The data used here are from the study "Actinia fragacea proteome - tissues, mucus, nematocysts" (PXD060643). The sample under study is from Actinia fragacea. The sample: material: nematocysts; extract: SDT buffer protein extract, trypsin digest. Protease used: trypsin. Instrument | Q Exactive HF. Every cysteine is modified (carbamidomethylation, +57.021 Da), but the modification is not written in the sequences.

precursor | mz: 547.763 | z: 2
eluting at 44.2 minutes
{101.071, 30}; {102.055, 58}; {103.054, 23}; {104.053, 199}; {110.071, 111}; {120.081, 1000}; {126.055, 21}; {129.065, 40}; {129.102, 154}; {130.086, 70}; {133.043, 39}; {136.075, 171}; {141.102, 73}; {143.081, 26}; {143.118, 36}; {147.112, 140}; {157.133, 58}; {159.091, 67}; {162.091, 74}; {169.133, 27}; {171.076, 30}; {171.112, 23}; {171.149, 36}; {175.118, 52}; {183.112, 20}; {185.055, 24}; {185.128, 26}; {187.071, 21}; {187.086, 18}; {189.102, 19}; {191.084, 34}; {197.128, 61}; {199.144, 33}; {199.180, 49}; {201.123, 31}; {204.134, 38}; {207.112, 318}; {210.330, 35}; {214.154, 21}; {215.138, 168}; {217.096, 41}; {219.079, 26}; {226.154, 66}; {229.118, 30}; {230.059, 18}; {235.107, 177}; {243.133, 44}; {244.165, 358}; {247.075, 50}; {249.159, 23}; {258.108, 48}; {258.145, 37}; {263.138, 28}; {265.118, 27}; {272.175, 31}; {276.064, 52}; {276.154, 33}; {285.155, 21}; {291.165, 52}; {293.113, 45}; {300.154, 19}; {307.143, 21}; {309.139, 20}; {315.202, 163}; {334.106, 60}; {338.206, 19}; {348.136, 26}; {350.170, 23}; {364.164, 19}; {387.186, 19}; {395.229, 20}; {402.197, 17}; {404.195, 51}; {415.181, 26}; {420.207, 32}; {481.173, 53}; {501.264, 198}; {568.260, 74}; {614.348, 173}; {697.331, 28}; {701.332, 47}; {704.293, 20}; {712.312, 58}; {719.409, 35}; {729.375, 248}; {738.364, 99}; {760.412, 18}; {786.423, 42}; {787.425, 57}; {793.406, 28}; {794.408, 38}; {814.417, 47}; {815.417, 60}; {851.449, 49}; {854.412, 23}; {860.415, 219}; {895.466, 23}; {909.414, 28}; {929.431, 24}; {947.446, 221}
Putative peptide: FSMDIGEAPK [very high, 99%]
Modified residues: none | Share of listed intensity explained: 60% | Bond coverage: 8 of 9 | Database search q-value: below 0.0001 | Measured neutral mass: 1093.511 Da | Order not fixed by the main ion series: G6-E7
Matched peaks: 147.112 y1; 244.165 y2; 315.202 y3; 501.264 y5; 614.348 y6; 729.375 y7; 860.415 y8; 947.446 y9; 235.107 b2; 481.173 b4; 129.102 y1-H2O; 130.086 y1-NH3; 226.154 y2-H2O; 929.431 y9-H2O; 217.096 b2-H2O; 348.136 b3-H2O; 207.112 a2; 143.118 int(IG-CO); 171.112 int(IG); 187.071 int(GE); 191.084 int(SM-CO); 201.123 int(DI-CO); 219.079 int(SM); 229.118 int(DI); 247.075 int(MD); 258.108 int(GEA); 300.154 int(IGE); 334.106 int(SMD); 415.181 int(DIGE); 102.055 imm(E); 104.053 imm(M); 120.081 imm(F)